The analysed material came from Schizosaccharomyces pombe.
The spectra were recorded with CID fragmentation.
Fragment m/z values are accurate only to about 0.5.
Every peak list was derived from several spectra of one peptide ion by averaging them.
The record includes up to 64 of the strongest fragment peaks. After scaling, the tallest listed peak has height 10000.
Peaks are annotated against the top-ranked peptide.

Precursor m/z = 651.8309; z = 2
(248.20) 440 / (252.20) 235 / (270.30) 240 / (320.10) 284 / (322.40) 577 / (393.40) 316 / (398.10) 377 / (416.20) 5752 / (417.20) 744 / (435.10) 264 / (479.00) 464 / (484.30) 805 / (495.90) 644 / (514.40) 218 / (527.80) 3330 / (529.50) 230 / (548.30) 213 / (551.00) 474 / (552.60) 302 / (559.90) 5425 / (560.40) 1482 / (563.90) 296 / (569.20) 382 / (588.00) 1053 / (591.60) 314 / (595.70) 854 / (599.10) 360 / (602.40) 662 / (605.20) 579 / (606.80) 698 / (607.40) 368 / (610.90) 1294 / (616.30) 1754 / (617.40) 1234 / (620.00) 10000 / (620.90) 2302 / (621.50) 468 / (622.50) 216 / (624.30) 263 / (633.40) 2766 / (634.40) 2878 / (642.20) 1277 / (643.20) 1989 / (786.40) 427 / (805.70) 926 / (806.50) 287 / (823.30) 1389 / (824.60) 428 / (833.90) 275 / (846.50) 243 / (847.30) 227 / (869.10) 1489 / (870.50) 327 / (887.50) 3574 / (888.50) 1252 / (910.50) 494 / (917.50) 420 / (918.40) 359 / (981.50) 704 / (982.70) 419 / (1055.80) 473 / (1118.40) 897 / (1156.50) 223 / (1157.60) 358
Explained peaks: y2 (248.20); y4 (416.20); y6 (616.30); y8 (910.50); y9 (981.50); y10 (1118.40); y10++ (559.90); y11++ (595.70); b8 (887.50); b11 (1156.50); y4-H2O (398.10); y4 isotope (417.20); b8 isotope (888.50)
ID: LAHAM[Oxidation]M[Oxidation]SIPATK, probability 99%
Mods: oxidation on M5 and oxidation on M6
Elemental formula: C55H95N15O17S2
Calculated monoisotopic mass: 1301.6472 Da
Explained intensity: 32%
Backbone bonds with an ion: 8 of 11
Order not fixed by the main ion series: S7-I8, P9-A10